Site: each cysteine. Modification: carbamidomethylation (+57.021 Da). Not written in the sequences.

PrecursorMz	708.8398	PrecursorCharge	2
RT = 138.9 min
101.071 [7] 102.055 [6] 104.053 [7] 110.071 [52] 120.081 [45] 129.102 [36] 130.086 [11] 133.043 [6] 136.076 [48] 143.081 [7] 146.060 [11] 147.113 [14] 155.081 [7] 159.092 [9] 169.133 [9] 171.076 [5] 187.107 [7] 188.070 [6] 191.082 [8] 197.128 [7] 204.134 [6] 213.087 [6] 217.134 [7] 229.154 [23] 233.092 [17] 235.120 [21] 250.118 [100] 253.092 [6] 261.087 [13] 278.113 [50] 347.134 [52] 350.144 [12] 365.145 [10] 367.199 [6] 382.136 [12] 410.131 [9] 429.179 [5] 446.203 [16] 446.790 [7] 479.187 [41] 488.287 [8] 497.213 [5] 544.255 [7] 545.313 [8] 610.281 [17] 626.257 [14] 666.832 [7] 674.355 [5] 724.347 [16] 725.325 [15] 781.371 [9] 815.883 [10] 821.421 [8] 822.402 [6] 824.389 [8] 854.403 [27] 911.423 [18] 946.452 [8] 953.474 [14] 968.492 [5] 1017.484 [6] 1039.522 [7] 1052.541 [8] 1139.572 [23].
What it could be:
1. NYSVVFPHDEPL (confidence 99%)
Modified residues: none
Elemental formula: C66H93N15O20
Calculated monoisotopic mass: 1415.6721 Da
Explained intensity: 62%
Bond coverage: 6 of 11
Organism: Homo sapiens
Residues the ladder does not order: N1-Y2, F6-P7, H8-E10, P11-L12
Peak assignments:
- 102.055: imm(E)
- 110.071: imm(H)
- 120.081: imm(F)
- 136.076: imm(Y)
- 187.107: int. SV
- 229.154: y2
- 235.120: int. PH
- 250.118: a2
- 253.092: int. HD
- 261.087: b2-NH3
- 278.113: b2
- 347.134: b3-H2O
- 350.144: int. PHD
- 365.145: b3
- 382.136: int. HDE
- 446.203: b4-H2O
- 479.187: int. PHDE
- 497.213: int. FPHD
- 610.281: y5
- 854.403: y7
- 953.474: y8
- 1052.541: y9
- 1139.572: y10

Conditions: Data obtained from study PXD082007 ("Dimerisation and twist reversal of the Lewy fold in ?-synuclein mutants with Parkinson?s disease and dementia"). Sample: Homo sapiens. The protein sample was treated with trypsin for digestion. The fragments were produced by HCD.